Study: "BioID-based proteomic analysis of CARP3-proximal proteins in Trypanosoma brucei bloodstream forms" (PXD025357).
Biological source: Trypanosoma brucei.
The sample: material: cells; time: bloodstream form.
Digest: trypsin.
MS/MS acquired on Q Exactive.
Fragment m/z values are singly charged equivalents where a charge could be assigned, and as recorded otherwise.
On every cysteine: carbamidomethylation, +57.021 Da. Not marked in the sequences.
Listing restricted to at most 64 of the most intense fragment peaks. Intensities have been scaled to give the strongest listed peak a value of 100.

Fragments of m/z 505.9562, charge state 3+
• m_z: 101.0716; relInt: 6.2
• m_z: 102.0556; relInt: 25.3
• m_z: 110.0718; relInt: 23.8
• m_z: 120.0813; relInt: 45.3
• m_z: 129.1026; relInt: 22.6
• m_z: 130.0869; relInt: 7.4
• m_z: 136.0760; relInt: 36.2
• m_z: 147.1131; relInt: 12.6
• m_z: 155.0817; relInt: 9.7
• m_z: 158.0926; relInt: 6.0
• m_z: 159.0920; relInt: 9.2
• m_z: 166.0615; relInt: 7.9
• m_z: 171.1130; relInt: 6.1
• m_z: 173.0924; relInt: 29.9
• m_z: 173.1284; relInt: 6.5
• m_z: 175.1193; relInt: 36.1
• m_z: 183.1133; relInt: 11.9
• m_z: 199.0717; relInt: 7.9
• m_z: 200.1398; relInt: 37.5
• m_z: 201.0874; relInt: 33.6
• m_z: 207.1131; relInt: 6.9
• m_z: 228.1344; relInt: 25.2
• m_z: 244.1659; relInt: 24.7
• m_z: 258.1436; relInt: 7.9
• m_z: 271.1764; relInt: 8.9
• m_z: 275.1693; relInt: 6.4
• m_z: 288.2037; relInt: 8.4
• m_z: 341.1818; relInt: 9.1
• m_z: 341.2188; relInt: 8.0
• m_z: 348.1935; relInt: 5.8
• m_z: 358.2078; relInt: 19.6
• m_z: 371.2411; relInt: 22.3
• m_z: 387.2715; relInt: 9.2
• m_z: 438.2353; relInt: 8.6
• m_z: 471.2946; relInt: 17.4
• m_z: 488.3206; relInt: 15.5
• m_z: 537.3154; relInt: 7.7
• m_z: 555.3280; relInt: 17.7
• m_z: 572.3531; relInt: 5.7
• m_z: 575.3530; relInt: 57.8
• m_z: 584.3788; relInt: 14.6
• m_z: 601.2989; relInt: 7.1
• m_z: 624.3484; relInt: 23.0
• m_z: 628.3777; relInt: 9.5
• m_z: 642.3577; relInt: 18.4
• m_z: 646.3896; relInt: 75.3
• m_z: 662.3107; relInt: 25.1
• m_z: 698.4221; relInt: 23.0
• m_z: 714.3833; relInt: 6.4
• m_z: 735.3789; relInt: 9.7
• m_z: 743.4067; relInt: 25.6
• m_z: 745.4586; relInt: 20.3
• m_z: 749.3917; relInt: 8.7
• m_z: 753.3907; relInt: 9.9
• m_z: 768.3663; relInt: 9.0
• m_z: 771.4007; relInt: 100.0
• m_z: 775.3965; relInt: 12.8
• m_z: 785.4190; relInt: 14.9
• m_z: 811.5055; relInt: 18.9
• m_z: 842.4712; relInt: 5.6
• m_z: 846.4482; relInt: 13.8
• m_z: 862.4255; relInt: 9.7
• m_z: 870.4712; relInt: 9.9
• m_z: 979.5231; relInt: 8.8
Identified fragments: 175.1193 (y1), 288.2037 (y2), 387.2715 (y3), 488.3206 (y4), 575.3530 (y5), 646.3896 (y6), 745.4586 (y7), 371.2411 (b3), 555.3280 (b5), 642.3577 (b6), 771.4007 (b7), 870.4712 (b8), 158.0926 (y1-NH3), 271.1764 (y2-NH3), 471.2946 (y4-NH3), 628.3777 (y6-H2O), 537.3154 (b5-H2O), 624.3484 (b6-H2O), 753.3907 (b7-H2O), 743.4067 (a7), 842.4712 (a8), 171.1130 (int VA), 258.1436 (int VAS), 102.0556 (E immonium)
Potential peptides: {"RTLPSSEVASTVLR": 0.99}
Modified residues: none; Chemical formula: C64H114N20O22; Calculated monoisotopic mass: 1514.8417 Da; Mass error: +3.4 ppm; Cleavages seen: 10 of 13; Protein's organism: Trypanosoma brucei; Precursor neutral mass: 1514.847 Da; Stretches of unproven order: R1-L3, P4-S5